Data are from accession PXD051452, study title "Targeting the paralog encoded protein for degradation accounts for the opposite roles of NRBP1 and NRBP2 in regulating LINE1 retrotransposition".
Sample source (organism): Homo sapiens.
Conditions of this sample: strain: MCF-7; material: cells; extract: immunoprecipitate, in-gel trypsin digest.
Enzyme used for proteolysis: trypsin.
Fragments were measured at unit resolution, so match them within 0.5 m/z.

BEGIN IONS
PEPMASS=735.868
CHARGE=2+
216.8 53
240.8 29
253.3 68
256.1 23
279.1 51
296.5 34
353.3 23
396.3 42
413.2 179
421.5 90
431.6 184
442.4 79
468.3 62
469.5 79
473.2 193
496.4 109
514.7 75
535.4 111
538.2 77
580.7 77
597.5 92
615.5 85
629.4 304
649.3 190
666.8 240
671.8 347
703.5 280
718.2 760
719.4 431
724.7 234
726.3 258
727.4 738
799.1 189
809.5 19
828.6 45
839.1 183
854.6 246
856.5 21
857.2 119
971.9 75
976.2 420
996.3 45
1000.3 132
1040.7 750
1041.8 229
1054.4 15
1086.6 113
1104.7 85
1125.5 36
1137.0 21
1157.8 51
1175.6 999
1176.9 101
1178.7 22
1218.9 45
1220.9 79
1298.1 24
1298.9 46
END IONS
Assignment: [+26.0157]-LRAETEQGEQQR
Est. probability: 85%
Alternatives: n/a
Modifications: an acetaldehyde adduct on the N-terminus | Theoretical neutral mass: 1469.7223 Da | Protein: Plectin (PLEC, Q15149) | Residues: 1855-1866 | Observed mass: 1469.721 Da
Fragment ions:
y3	431.6
y9	1104.7
y10	1175.6
y11++	666.8
b2	296.5
b4	496.4
b5	597.5
b7	854.6
b9	1040.7
b11++	649.3
y7-H2O	856.5
y9-H2O	1086.6
y10-H2O	1157.8
b2-NH3	279.1
a4	468.3
b9 iso1	1041.8